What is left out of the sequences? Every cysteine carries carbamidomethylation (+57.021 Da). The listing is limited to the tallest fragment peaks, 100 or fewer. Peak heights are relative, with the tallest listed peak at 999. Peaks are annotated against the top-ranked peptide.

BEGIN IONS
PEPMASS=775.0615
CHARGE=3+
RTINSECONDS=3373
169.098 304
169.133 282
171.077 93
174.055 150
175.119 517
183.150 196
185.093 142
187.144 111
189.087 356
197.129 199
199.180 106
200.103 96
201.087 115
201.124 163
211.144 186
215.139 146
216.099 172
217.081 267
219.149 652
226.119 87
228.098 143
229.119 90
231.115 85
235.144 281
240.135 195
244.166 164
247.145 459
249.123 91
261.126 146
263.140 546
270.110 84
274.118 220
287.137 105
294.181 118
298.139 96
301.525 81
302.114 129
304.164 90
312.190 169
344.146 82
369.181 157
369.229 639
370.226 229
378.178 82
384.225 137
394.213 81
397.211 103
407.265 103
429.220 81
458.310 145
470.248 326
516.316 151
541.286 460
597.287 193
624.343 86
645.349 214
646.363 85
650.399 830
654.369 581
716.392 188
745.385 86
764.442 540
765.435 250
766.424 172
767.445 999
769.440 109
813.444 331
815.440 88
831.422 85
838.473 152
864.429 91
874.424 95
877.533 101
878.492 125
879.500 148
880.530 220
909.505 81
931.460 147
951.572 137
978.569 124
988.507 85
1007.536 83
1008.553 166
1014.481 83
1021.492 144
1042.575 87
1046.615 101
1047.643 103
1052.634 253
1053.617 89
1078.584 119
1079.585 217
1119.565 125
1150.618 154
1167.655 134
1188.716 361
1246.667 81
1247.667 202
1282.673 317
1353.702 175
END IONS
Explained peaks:
175.12 y1
470.25 y4
541.29 y5
654.37 y6
767.45 y7
384.23 y7²⁺
880.53 y8
951.57 y9
1052.63 y10
1167.66 y11
1282.67 y12
1353.70 y13
864.43 y17²⁺
247.15 b2
394.21 b3
1150.62 y11-NH3
219.15 a2
Leading candidate: VFFTTSGTEAN(deam)DTALLLATGHR
ID confidence: 98%
PTMs: deamidation on N11
Chemical formula: C102H159N27O35
Backbone bonds with an ion: 14 of 21
Neutral mass: 2322.163 Da
Residues whose order the peaks leave open: V1-F2, S6-E9, T19-H21

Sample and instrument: The biological source of the sample is Streptomyces peucetius subsp. caesius. Enzyme used for proteolysis: trypsin. Instrument = Q Exactive HF; fragmentation = HCD.